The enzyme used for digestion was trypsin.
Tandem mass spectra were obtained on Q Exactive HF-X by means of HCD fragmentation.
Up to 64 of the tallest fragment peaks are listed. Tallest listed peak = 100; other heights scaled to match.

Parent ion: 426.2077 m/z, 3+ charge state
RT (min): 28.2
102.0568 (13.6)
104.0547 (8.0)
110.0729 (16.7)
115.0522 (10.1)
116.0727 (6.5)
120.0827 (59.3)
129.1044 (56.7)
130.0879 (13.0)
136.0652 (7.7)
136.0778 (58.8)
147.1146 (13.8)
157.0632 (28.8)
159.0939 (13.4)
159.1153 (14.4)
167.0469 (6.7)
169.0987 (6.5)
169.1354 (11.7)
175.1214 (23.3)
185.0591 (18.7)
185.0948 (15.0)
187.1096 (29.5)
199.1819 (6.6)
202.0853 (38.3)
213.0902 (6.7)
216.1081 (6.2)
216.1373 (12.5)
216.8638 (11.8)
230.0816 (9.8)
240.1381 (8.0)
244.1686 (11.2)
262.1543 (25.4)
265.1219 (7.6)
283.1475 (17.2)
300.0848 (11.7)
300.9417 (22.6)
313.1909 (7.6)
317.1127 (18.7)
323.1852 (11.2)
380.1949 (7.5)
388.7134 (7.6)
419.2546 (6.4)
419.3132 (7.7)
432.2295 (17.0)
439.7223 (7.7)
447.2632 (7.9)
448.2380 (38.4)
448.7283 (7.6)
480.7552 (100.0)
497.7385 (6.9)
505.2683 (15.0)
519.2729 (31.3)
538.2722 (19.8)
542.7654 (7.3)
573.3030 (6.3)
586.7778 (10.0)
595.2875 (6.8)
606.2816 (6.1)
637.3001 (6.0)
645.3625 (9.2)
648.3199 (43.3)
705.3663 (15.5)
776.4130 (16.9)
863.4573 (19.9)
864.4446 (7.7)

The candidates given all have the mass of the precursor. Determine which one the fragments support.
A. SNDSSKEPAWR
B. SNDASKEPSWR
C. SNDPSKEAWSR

C, SNDPSKEAWSR. b and y ions matched to peaks: 7 for A, 7 for B and 13 for C.

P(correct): 0.99
Assignments: 480.7552: y8++ | 648.3199: y5 | 448.2380: y3 | 202.0853: b2 | 519.2729: y4 | 262.1543: y2 | 175.1214: y1 | 863.4573: y7 | 538.2722: y9++ | 317.1127: b3 | 185.0591: b2-NH3 | 432.2295: y7++ | 776.4130: y6 | 185.0948: int PS | 102.0568: immonium E | 159.0939: immonium W | 216.1373: int SK | 300.0848: b3-NH3 | 586.7778: y10-NH3++ | 230.0816: int ND | 313.1909: int PSK | 388.7134: y6++ | 380.1949: y6-NH3++ | 595.2875: y10++ | 213.0902: int DP | 216.1081: y3-NH3++